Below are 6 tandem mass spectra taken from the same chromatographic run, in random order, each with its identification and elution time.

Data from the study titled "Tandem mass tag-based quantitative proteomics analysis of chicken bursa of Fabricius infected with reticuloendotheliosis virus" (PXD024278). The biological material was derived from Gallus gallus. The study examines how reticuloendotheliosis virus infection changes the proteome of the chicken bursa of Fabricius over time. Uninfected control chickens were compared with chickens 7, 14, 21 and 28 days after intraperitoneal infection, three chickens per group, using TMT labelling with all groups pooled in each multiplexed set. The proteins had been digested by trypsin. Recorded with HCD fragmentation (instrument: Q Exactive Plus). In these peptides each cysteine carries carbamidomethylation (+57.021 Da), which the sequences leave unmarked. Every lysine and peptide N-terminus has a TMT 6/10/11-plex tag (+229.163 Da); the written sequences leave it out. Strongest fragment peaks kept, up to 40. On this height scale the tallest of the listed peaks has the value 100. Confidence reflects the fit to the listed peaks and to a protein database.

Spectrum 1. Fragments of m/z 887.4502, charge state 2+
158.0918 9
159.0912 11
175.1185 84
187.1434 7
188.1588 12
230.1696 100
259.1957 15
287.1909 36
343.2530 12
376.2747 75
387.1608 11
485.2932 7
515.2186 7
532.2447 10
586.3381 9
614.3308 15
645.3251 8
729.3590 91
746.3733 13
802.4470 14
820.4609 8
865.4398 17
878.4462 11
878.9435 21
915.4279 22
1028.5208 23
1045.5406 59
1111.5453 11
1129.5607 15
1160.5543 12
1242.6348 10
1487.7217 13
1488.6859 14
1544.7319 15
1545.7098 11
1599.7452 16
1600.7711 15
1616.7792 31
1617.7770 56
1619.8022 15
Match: GPTEDWLTIQNDR
Estimated confidence: 99%
Also possible: none
Fragment ions:
158.09 → y(1)-NH3
159.09 → imm W
175.12 → y(1)
230.17 → cleaved tag
259.20 → a(1)
287.19 → b(1)
387.16 → y(3)-NH3
485.29 → b(3)
515.22 → y(4)-NH3
532.24 → y(4)
586.34 → a(4)
614.33 → b(4)
645.33 → y(5)
729.36 → b(5)
746.37 → y(6)
878.45 → p-H2O++
878.94 → p-NH3++
915.43 → b(6)
1028.52 → b(7)
1045.54 → y(8)
1111.55 → b(8)-H2O
1129.56 → b(8)
1160.55 → y(9)
1242.63 → b(9)
1487.72 → y(12)
1599.75 → b(12)
Eluted at 24.9 min

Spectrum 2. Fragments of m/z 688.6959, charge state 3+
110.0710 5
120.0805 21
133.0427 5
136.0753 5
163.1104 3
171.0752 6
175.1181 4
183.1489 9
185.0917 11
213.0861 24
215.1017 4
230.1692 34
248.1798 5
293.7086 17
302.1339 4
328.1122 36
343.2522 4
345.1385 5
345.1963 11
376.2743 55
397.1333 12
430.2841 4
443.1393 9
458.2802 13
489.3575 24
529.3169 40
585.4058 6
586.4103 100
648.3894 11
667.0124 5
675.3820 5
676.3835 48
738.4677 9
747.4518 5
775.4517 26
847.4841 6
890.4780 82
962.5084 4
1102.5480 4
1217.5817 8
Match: DLAFVDPDDCTPLK
Estimated confidence: 99%
Also possible: none
Fragment ions:
120.08 → imm F
133.04 → imm C(cam)
185.09 → int. DP-CO
213.09 → int. DP
215.10 → int. VD
230.17 → cleaved tag
293.71 → y(3)++
328.11 → int. DPD
345.20 → b(1)
376.27 → y(1)
430.28 → a(2)
443.14 → int. DPDD
458.28 → b(2)
489.36 → y(2)
529.32 → b(3)
586.41 → y(3)
648.39 → a(4)
676.38 → b(4)
747.45 → a(5)
775.45 → b(5)
847.48 → y(5)
890.48 → b(6)
962.51 → y(6)
1102.55 → b(8)
1217.58 → b(9)
Eluted at 29.2 min

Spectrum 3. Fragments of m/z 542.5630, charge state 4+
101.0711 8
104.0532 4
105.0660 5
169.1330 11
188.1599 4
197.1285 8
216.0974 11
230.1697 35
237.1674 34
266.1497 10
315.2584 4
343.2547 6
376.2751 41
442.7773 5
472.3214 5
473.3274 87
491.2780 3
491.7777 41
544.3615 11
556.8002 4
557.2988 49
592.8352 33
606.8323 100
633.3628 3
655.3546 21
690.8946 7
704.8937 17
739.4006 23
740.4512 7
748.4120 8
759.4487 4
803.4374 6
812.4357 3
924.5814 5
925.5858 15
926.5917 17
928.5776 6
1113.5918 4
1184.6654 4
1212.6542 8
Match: AELRPADMVPVSQAPK
Estimated confidence: 99%
Also possible: none
Fragment ions:
101.07 → imm Q
104.05 → imm M
169.13 → int. VP-CO
197.13 → int. VP
216.10 → int. SQ
230.17 → cleaved tag
237.17 → y(2)++
376.28 → y(1)
473.33 → y(2)
491.78 → b(7)++
544.36 → y(3)
557.30 → b(8)++
606.83 → b(9)++
655.35 → b(10)++
704.89 → b(11)++
739.40 → b(12)-H2O++
748.41 → b(12)++
759.45 → y(5)
803.44 → b(13)-H2O++
812.44 → b(13)++
1113.59 → b(8)
1184.67 → a(9)
1212.65 → b(9)
Eluted at 22.5 min

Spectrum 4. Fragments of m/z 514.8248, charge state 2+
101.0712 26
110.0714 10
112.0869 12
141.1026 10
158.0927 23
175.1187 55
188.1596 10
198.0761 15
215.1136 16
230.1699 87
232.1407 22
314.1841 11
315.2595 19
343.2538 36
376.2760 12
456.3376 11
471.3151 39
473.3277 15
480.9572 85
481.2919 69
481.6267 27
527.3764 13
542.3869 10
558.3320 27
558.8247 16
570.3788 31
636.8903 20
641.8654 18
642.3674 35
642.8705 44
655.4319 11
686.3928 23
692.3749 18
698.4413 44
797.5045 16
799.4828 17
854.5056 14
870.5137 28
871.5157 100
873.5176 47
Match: LQVQVGR
Estimated confidence: 99%
Also possible: none
Fragment ions:
101.07 → imm Q
112.09 → imm R-NH3
158.09 → y(1)-NH3
175.12 → y(1)
215.11 → y(2)-NH3
230.17 → cleaved tag
232.14 → y(2)
314.18 → y(3)-NH3
315.26 → a(1)
343.25 → b(1)
471.32 → b(2)
542.39 → a(3)
558.33 → y(5)
570.38 → b(3)
686.39 → y(6)
698.44 → b(4)
797.50 → b(5)
Eluted at 16.7 min

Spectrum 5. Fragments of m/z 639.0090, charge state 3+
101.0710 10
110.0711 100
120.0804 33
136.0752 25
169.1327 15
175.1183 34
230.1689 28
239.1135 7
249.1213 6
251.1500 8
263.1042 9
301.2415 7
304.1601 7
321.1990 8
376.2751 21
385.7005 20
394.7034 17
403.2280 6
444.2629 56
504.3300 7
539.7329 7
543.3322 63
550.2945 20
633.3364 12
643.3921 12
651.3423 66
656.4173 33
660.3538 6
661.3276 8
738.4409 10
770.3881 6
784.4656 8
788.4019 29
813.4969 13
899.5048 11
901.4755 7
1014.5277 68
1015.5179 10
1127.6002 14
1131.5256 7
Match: VDVLQDDLHTFVER
Estimated confidence: 99%
Also possible: none
Fragment ions:
101.07 → imm Q
110.07 → imm H
120.08 → imm F
175.12 → y(1)
230.17 → cleaved tag
239.11 → int. HT
249.12 → int. TF
251.15 → int. LH
301.24 → a(1)
304.16 → y(2)
385.70 → y(6)-H2O++
394.70 → y(6)++
403.23 → y(3)
444.26 → b(2)
543.33 → b(3)
550.29 → y(4)
633.34 → p-NH3+++
651.34 → y(5)
656.42 → b(4)
770.39 → y(6)-H2O
784.47 → b(5)
788.40 → y(6)
899.50 → b(6)
901.48 → y(7)
1014.53 → b(7)
1127.60 → b(8)
1131.53 → y(9)
Eluted at 28.8 min

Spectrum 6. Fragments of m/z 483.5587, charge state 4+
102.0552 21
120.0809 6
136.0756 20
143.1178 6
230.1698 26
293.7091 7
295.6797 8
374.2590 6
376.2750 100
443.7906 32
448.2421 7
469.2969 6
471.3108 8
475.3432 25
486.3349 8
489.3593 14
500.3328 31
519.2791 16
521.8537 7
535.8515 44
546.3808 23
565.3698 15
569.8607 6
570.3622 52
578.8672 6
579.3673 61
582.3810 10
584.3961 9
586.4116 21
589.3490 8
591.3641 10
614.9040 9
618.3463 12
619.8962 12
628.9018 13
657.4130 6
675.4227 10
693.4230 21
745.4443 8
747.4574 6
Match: LKGELASVEAVK
Estimated confidence: 99%
Also possible: none
Fragment ions:
102.06 → imm E
230.17 → cleaved tag
376.28 → y(1)
443.79 → b(4)++
475.34 → y(2)
500.33 → b(5)++
535.85 → b(6)++
546.38 → y(3)
570.36 → b(7)-H2O++
579.37 → b(7)++
619.90 → b(8)-H2O++
628.90 → b(8)++
657.41 → y(4)-H2O
675.42 → y(4)
693.42 → b(9)++
Eluted at 24.4 min